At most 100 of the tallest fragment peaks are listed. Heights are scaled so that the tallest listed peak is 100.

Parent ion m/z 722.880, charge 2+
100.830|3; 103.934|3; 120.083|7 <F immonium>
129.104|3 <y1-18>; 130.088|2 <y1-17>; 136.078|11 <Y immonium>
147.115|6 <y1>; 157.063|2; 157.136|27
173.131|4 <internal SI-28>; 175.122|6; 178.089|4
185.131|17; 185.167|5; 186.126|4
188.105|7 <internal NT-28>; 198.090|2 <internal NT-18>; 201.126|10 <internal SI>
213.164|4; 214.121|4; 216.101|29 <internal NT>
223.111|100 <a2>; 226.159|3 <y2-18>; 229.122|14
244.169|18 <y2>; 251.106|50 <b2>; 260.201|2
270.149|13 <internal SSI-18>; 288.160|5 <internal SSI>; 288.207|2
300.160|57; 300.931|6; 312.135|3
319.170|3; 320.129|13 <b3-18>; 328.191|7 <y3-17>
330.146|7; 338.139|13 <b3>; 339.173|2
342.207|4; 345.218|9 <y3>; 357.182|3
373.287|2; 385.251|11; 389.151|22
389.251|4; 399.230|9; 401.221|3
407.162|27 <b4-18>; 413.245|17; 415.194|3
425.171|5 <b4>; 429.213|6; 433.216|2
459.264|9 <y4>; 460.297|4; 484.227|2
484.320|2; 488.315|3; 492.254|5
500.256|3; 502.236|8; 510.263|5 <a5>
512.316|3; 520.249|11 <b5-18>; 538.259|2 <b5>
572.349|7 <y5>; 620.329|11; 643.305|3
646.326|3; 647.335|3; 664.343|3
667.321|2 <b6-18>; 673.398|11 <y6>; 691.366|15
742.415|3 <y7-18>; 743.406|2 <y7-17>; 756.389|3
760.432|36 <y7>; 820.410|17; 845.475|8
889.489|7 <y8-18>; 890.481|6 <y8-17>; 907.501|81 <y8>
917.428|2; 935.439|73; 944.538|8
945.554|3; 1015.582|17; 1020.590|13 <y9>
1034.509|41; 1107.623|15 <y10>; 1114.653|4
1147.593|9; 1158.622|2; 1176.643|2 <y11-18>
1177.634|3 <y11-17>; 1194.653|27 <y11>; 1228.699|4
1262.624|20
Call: SYSSIFSTLNTPK [firm, 99%]
Calculated mass: 1443.7246 Da
Intensity explained: 52%
Bonds covered: 11 of 12
Observed mass: 1443.745 Da
Stretches of unproven order: S1-Y2
Probably co-isolated: AIDLVDEAC[Carbamidomethyl]ATIR (2+, m/z 723.87): y1 175.122, b2 185.131, y2 288.207, b3 300.160, b4 413.245, y4 460.297, b5 512.316, y5 620.329, y6 691.366, b7 756.389, y7 820.410, y8 935.439, y9 1034.509, y10 1147.593, y11 1262.624

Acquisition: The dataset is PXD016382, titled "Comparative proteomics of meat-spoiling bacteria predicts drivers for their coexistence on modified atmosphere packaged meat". Cells lysed in 8 M urea by bead beating, reduced (DTT), alkylated (chloroacetamide), trypsin digested, desalted; nanoLC C18 50 min gradient on Q Exactive HF-X, DDA, HCD, positive mode, label-free quantification. Enzymatic digestion was performed using trypsin. Mass spectrometer: Q Exactive HF-X. Fragmentation method: HCD.